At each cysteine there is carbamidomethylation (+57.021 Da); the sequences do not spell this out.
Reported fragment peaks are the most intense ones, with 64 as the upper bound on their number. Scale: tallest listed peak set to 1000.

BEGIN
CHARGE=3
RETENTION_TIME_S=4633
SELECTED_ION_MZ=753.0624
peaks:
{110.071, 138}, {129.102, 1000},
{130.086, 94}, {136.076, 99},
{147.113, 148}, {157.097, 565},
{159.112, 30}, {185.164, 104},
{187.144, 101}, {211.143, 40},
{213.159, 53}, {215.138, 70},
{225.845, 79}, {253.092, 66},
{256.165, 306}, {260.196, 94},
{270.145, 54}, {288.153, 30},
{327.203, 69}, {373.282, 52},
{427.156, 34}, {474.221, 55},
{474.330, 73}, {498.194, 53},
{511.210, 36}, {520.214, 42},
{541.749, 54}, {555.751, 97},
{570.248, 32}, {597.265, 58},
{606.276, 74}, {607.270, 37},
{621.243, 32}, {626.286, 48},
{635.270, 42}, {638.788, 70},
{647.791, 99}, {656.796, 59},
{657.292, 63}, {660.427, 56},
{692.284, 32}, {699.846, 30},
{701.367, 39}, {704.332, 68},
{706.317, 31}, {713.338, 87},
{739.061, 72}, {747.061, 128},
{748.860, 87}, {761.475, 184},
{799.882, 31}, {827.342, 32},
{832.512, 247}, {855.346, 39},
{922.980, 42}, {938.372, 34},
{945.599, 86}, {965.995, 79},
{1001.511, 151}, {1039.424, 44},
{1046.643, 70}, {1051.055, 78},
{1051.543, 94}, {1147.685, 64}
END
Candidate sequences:
1. [+43.0058]-IVASSHDHGYTTLATSVTLLK [85%]
Calculated mass: 2256.1750 Da; Precursor mass error: -4.3 ppm; Intensity explained: 79%; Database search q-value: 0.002; Source protein: Isoform B of SWI/SNF-related matrix-associated actin-dependent regulator of chromatin subfamily B member 1 (SMARCB1, Q12824-2); Protein's organism: Homo sapiens; Precursor neutral mass: 2256.165 Da; Order not shown by the fragments: S4-G9, S16-V17
Fragment ions:
147.113,y1
260.196,y2
373.282,y3
187.144,y3^2+
474.330,y4
660.427,y6
761.475,y7
832.512,y8
945.599,y9
1046.643,y10
1147.685,y11
965.995,y18^2+
1001.511,y19^2+
1051.055,y20^2+
157.097,b1
256.165,b2
327.203,b3
474.221,b9^2+
555.751,b10^2+
606.276,b11^2+
656.796,b12^2+
713.338,b13^2+
748.860,b14^2+
130.086,y1-NH3
597.265,b11-H2O^2+
647.791,b12-H2O^2+
704.332,b13-H2O^2+
129.102,a1
747.061,precursor-H2O^3+
215.138,internal TL
253.092,internal HD
270.145,internal TSV-H2O
288.153,internal TSV
427.156,internal SSHD
110.071,imm(H)
136.076,imm(Y)
657.292,b12^2+ M+1

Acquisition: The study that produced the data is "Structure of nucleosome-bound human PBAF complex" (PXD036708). Sample: Homo sapiens. The protein sample was treated with trypsin for digestion. Which instrument and fragmentation? Q Exactive and HCD.